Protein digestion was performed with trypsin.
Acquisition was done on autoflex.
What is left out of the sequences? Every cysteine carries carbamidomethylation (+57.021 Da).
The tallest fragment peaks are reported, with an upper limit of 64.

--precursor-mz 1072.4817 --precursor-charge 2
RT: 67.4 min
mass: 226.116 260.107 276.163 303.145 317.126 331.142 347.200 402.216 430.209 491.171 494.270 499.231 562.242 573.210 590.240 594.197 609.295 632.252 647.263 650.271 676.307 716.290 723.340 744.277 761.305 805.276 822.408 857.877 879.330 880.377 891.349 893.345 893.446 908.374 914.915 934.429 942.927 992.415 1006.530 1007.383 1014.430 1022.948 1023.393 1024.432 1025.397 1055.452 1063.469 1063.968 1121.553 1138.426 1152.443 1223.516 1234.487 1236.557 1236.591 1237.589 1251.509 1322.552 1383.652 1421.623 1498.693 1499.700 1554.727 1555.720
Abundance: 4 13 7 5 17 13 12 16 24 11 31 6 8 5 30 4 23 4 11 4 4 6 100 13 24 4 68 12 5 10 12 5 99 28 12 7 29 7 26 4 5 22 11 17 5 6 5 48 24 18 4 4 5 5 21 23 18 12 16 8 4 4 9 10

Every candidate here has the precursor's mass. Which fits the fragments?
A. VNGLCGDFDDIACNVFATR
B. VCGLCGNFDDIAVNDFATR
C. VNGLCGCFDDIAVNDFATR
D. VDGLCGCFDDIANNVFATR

Candidate B. Number of matched b and y ions: 5 for A, 27 for B, 19 for C and 5 for D.

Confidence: 0.99
Fragment assignments: 723.340 y6, 893.446 y8, 822.408 y7, 1063.968 precursor-NH3++, 494.270 y4, 590.240 b5, 942.927 y17++, 908.374 b8, 1006.530 y9, 1121.553 y10, 430.209 b4, 761.305 b7, 609.295 y5, 1237.589 y11 13C, 1022.948 y18++, 1236.591 y11, 1251.509 b11, 1138.426 b10, 317.126 b3, 1383.652 y12, 402.216 a4, 331.142 internal CGL, 260.107 b2, 744.277 b7-NH3, 891.349 b8-NH3, 347.200 y3, 1322.552 b12, 857.877 y15++, 1023.393 b9, 491.171 internal CGLC, 647.263 b6, 1555.720 y14 13C, 880.377 a8, 1554.727 y14, 1421.623 b13, 562.242 a5, 276.163 y2, 1063.469 precursor-H2O++, 1234.487 b11-NH3, 1014.430 y18-NH3++, 1223.516 a11